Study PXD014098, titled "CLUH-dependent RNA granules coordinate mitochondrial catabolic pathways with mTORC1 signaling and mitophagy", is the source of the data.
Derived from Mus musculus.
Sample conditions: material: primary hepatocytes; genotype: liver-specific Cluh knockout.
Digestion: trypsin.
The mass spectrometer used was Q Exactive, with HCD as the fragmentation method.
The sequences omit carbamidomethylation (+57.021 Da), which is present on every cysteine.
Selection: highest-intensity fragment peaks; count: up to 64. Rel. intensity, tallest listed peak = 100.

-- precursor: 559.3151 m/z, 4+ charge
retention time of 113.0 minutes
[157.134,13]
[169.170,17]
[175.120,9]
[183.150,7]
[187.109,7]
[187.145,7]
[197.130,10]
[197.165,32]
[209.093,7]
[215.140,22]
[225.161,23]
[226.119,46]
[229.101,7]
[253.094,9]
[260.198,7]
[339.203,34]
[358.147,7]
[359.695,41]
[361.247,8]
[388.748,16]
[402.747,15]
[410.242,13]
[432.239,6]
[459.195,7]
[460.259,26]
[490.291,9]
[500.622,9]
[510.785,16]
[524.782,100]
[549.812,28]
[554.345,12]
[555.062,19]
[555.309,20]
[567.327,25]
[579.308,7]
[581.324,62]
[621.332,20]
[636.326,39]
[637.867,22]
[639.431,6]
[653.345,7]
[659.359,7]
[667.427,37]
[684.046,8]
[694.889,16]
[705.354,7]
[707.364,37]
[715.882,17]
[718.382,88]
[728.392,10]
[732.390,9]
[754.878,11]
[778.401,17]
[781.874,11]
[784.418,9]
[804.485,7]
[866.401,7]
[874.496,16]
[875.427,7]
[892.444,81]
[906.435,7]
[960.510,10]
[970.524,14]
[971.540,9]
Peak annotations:
524.78	b9++
718.38	y6+
581.32	b10++
359.70	y6++
667.43	b6+
707.36	y12-NH3++
460.26	b8++
215.14	internal-TL
637.87	b11++
621.33	y5+
555.31	precursor-NH3++++ isotope
555.06	precursor-NH3++++
715.88	y12++
694.89	b12++
402.75	b7++
157.13	a2+
554.35	b5+
960.51	y8+
197.13	internal-TL-H2O
253.09	internal-HD
490.29	y4+
784.42	y13++
684.05	y17+++
361.25	y3+
187.15	internal-TL-CO
804.49	b7+
260.20	y2+
358.15	internal-PME
459.20	internal-PMET
229.10	internal-PM
639.43	a6+
Candidates, best first:
1. ALNRVLHDEILNKPMETLK	0.99
PTMs: none | Formula: C98H168N28O29S | Calculated mass: 2233.2253 Da | Intensity explained: 55% | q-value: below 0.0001 | Protein match: UDP-N-acetylglucosamine transporter (Slc35a3, Q8R1T4) | Order not fixed by the main ion series: A1-L2, N3-V5, L18-K19